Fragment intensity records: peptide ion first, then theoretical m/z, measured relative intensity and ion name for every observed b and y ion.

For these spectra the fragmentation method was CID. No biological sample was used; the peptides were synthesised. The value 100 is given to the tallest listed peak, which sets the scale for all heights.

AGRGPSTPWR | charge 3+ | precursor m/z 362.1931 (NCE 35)
458.251 , 100 "y3+"
229.629 , 81 "y3++"
455.730 , 41 "b9++"
478.757 , 30 "y8++"
314.164 , 26 "b7++"
342.188 , 19 "b4+"
627.321 , 19 "b7+"
129.066 , 11 "b2+"
175.119 , 11 "y1+"
280.153 , 7 "y4++"
285.167 , 7 "b3+"
507.267 , 7 "y9++"
220.124 , 4 "b5++"
323.669 , 4 "y5++"
526.273 , 4 "b6+"
559.299 , 4 "y4+"

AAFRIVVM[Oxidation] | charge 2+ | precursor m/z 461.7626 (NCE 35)
658.404 , 100 "b6+"
757.472 , 97 "b7+"
265.122 , 82 "y2+"
166.053 , 40 "y1+"
780.444 , 22 "y6+"
390.725 , 13 "y6++"
559.335 , 11 "b5+"
364.190 , 8 "y3+"
426.244 , 5 "y7++"
446.251 , 5 "b4+"
633.375 , 5 "y5+"
477.274 , 4 "y4+"
143.081 , 3 "b2+"
379.240 , 2 "b7++"

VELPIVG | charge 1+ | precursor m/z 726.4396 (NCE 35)
651.408 , 100 "b6+"
385.245 , 51 "y4+"
552.339 , 22 "b5+"
498.329 , 13 "y5+"
439.255 , 4 "b4+"
342.202 , 1 "b3+"

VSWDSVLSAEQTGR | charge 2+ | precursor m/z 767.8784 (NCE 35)
748.358 , 100 "y7+"
861.442 , 86 "y8+"
661.326 , 45 "y6+"
590.289 , 38 "y5+"
674.314 , 33 "b6+"
787.398 , 17 "b7+"
461.247 , 16 "y4+"
1047.543 , 15 "y10+"
960.511 , 13 "y9+"
333.188 , 9 "y3+"
945.468 , 9 "b9+"
1074.510 , 9 "b10+"
1162.570 , 9 "y11+"
1202.569 , 9 "b11+"
488.214 , 8 "b4+"
575.246 , 6 "b5+"
874.430 , 6 "b8+"
1303.616 , 6 "b12+"
718.344 , 4 "y13++"
232.140 , 3 "y2+"
1348.649 , 2 "y12+"
1360.638 , 2 "b13+"